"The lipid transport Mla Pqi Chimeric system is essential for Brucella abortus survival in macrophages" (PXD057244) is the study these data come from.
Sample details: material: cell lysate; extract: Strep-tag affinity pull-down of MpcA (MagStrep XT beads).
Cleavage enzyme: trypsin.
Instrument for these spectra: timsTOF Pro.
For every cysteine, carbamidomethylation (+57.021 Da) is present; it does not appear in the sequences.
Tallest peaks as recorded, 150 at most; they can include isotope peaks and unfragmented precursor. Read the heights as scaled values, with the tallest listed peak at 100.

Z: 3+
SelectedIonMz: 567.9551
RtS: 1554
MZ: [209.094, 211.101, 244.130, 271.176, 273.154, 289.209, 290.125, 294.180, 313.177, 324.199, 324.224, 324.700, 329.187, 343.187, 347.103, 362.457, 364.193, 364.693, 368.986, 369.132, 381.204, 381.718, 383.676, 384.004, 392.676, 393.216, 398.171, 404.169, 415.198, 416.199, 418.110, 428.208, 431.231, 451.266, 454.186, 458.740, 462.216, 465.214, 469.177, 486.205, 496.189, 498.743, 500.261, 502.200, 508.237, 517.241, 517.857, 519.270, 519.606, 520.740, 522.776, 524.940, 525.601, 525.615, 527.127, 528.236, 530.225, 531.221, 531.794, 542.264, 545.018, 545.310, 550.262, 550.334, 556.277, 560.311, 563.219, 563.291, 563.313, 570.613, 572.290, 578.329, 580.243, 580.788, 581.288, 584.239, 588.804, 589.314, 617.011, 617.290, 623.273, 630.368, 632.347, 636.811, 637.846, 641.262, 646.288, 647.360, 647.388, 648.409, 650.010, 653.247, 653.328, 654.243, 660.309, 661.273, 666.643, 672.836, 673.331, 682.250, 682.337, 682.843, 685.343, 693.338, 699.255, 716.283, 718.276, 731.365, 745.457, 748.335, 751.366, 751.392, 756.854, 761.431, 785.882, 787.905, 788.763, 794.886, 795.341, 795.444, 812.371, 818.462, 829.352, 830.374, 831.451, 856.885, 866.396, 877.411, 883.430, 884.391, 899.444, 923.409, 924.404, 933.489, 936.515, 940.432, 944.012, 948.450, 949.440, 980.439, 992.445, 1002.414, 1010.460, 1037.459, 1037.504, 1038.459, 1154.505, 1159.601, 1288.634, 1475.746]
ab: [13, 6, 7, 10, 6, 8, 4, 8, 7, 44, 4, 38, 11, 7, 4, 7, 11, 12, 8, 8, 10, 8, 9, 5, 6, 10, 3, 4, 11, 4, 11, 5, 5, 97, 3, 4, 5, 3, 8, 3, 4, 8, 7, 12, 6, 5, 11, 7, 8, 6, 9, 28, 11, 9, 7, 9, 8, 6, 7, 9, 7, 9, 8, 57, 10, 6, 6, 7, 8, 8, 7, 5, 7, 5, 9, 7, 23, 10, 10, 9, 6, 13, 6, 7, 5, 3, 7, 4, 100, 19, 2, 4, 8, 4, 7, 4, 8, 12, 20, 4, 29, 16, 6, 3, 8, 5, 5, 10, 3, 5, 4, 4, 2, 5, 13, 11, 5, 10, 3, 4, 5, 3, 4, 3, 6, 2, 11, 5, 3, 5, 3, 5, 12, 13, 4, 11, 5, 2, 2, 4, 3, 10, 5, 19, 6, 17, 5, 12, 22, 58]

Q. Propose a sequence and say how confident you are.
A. EPLGEDKDGNPVYLR
Posterior probability: 99%

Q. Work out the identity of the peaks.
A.
647.388 → y5
451.266 → y3
1475.746 → y13
550.334 → y4
324.199 → y5²⁺
324.700 → y5²⁺ 13C
524.940 → y14³⁺
588.804 → y10²⁺
1288.634 → y11-NH3
673.331 → y12-NH3²⁺
1037.459 → b10-H2O
1038.459 → b10-H2O 13C
933.489 → y8
630.368 → y5-NH3
209.094 → b2-H2O
672.836 → y12-H2O²⁺
924.404 → b9-NH3
866.396 → b8-H2O
271.176 → y2-NH3
522.776 → y9-NH3²⁺
617.290 → b12-H2O²⁺
528.236 → b10²⁺
653.328 → y11²⁺
244.130 → internal DK
508.237 → b5-H2O
623.273 → b6-H2O
761.431 → y6
884.391 → b8
923.409 → b9-H2O
462.216 → b9-H2O²⁺
751.366 → b7-H2O
818.462 → y7